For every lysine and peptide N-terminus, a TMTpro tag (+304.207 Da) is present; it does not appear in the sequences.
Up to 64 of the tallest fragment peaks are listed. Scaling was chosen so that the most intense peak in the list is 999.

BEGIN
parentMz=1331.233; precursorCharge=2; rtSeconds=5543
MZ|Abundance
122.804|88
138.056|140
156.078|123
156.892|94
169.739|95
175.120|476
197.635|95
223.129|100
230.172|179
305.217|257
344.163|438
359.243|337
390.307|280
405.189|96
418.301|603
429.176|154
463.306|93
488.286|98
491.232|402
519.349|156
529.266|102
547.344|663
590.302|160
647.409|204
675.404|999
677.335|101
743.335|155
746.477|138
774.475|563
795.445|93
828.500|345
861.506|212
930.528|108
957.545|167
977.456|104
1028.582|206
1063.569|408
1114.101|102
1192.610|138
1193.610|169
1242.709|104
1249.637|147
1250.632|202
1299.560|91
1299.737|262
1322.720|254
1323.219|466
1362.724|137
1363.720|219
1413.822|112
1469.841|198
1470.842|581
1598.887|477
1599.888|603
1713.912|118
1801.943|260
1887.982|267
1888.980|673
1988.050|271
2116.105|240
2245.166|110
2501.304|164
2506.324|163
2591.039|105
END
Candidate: LEQVSSDEGIGTLAENLLEALR, firm
Monoisotopic mass: 2660.4193 Da
Intensity explained: 64%
Cleavages seen: 17 of 21
Protein match: E3 ubiquitin-protein ligase UBR4 (Ubr4, A2AN08)
Species: Mus musculus
Precursor neutral mass: 2660.451 Da
Identified fragments:
| m/z | ion |
|---|---|
| 175.12 | y1 |
| 305.22 | whole tag |
| 359.24 | y3 |
| 390.31 | a1 |
| 418.30 | b1 |
| 488.29 | y4 |
| 519.35 | a2 |
| 547.34 | b2 |
| 647.41 | a3 |
| 675.40 | b3 |
| 746.48 | a4 |
| 774.48 | b4 |
| 828.50 | y7 |
| 861.51 | b5 |
| 930.53 | b6-H2O |
| 957.55 | y8 |
| 1028.58 | y9 |
| 1063.57 | b7 |
| 1192.61 | b8 |
| 1193.61 | b8 M+1 |
| 1242.71 | y11 |
| 1249.64 | b9 |
| 1250.63 | b9 M+1 |
| 1299.74 | y12 |
| 1322.72 | parent-NH3²⁺ |
| 1323.22 | parent-NH3²⁺ M+1 |
| 1362.72 | b10 |
| 1363.72 | b10 M+1 |
| 1469.84 | y14 |
| 1598.89 | y15 |
| 1599.89 | y15 M+1 |
| 1713.91 | y16 |
| 1887.98 | y18 |

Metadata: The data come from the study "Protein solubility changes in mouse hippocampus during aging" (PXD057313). Species of origin: Mus musculus. Sample details: run type: fraction series; material: hippocampus; fraction: 6. Proteins were subjected to digestion with trypsin. Instrument: Orbitrap Exploris 480 (fragmentation by HCD).